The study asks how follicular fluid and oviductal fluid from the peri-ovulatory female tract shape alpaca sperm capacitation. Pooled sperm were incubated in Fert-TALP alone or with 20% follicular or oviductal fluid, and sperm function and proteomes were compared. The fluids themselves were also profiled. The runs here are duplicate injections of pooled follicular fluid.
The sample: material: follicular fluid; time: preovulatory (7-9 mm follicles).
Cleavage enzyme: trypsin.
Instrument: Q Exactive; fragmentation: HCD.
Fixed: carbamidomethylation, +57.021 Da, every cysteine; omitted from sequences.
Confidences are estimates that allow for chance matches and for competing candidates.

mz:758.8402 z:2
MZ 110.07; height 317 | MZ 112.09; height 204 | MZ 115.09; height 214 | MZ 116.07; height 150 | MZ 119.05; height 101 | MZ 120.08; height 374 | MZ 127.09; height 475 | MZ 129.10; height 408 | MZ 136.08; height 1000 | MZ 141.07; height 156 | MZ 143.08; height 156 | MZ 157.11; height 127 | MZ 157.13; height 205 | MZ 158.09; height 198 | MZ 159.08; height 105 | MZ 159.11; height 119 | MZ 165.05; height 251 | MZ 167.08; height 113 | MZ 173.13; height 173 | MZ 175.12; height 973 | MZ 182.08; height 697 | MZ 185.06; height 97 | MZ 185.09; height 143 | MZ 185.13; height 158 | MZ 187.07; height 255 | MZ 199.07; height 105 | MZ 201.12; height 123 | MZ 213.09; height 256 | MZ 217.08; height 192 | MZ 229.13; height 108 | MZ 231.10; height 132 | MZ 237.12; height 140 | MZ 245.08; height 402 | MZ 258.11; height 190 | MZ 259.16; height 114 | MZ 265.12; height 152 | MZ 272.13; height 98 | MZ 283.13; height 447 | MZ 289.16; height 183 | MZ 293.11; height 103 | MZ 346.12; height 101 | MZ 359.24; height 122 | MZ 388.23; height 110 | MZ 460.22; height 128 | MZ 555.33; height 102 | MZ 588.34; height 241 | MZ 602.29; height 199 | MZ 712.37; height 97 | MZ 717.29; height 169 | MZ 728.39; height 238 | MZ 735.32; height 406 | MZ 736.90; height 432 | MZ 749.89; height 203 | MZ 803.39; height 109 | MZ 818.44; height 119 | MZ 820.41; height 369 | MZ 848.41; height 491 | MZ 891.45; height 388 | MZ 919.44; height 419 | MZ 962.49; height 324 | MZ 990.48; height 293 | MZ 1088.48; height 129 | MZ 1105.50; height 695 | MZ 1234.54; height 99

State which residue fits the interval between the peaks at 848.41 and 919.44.
Gap: 71.03 | Match: alanine (A) | Residue mass: 71.04

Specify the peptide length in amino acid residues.
Number of residues: 13.

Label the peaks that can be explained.
182.08,y1+ +Y
283.13,y2+ +T
735.32,b6+
848.41,b7+ +L
919.44,b8+ +A
460.22,b8++
990.48,b9+ +A
1105.50,b10+ +D
1234.54,b11+ +E
265.12,y2-H2O+
1088.48,b10-NH3+
820.41,a7+
891.45,a8+
962.49,a9+
346.12,DET internal
112.09,Imm-R-NH3
120.08,Imm-F
136.08,Imm-Y

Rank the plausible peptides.
RPCFSSLAADETY, almost certain, 99%